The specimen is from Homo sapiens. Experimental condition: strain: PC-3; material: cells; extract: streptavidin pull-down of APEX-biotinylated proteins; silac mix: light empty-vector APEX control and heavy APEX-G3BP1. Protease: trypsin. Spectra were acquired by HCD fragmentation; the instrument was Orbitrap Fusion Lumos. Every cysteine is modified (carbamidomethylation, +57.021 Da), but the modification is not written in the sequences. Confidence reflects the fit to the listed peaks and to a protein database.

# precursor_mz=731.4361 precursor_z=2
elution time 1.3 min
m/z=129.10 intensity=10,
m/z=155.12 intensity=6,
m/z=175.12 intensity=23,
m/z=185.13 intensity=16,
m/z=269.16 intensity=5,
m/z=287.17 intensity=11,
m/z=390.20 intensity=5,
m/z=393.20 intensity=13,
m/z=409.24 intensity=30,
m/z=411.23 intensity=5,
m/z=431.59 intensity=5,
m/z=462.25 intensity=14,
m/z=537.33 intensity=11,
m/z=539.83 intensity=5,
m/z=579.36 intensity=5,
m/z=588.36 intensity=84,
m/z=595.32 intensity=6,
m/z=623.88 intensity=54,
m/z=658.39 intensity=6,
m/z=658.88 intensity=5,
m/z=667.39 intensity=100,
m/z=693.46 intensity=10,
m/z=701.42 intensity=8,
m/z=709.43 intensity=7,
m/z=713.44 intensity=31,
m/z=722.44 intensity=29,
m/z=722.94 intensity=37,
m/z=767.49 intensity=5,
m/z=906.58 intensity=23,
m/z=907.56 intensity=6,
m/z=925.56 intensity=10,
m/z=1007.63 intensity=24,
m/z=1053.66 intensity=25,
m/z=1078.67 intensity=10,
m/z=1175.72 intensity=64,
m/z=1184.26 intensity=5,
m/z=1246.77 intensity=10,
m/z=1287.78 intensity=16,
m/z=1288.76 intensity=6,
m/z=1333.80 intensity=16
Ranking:
#1 KSAPATGGVK[Dimethyl]KPHR | 90%
Calculated monoisotopic mass: 1460.8576 Da
Matched intensity: 82%
Backbone bonds with an ion: 10 of 13
Neutral mass: 1460.858 Da
Residues the ladder does not order: G7-V9, P12-H13
Identified fragments:
* 175.12 = y1
* 409.24 = y3
* 537.33 = y4
* 693.46 = y5
* 906.58 = y8
* 1007.63 = y9
* 1078.67 = y10
* 539.83 = y10 2+
* 1175.72 = y11
* 588.36 = y11 2+
* 1246.77 = y12
* 623.88 = y12 2+
* 1333.80 = y13
* 667.39 = y13 2+
* 287.17 = b3
* 925.56 = b10
* 1053.66 = b11
* 1287.78 = b13
* 579.36 = y11-H2O 2+
* 658.39 = y13-H2O 2+
* 658.88 = y13-NH3 2+
* 269.16 = b3-H2O
* 595.32 = b7-H2O
* 907.56 = b10-H2O
* 722.44 = prec-H2O 2+
* 722.94 = prec-NH3 2+